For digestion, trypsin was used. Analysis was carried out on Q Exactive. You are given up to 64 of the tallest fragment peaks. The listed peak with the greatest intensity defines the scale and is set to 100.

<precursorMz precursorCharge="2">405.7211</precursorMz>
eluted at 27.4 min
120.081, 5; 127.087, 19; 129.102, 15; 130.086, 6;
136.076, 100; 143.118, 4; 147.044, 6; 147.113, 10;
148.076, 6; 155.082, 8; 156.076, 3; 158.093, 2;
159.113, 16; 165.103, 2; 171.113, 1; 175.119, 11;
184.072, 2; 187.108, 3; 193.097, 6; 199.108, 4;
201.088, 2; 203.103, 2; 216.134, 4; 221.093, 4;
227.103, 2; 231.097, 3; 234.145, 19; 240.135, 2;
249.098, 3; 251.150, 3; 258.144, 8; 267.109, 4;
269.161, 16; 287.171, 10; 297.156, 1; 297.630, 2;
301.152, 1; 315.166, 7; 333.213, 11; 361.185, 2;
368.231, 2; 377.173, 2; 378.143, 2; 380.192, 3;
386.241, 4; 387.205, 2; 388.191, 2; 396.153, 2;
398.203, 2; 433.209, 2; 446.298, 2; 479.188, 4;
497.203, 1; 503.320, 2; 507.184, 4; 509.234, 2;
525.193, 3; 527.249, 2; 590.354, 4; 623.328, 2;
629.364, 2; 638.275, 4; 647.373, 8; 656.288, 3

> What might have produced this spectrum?
1) YGSGIVSK, high

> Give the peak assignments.
129.102 = y1-H2O, 130.086 = y1-NH3, 136.076 = imm Y, 143.118 = int(GI-CO), 147.113 = y1, 159.113 = int(VS-CO), 171.113 = int(GI), 187.108 = int(VS), 193.097 = a2, 216.134 = y2-H2O, 221.093 = b2, 234.145 = y2, 240.135 = int(SGI-H2O), 258.144 = int(SGI), 315.166 = int(GSGI), 333.213 = y3, 446.298 = y4, 503.320 = y5, 590.354 = y6, 629.364 = y7-H2O, 647.373 = y7

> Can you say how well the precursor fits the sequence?
The mass error is -0.8 ppm, as the calculated m/z is 405.7214.

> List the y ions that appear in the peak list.
y1, y2, y3, y4, y5, y6 and y7.

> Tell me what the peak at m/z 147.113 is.
For m/z 147.113, the assignment is y1: the last residue (K), charge 1+.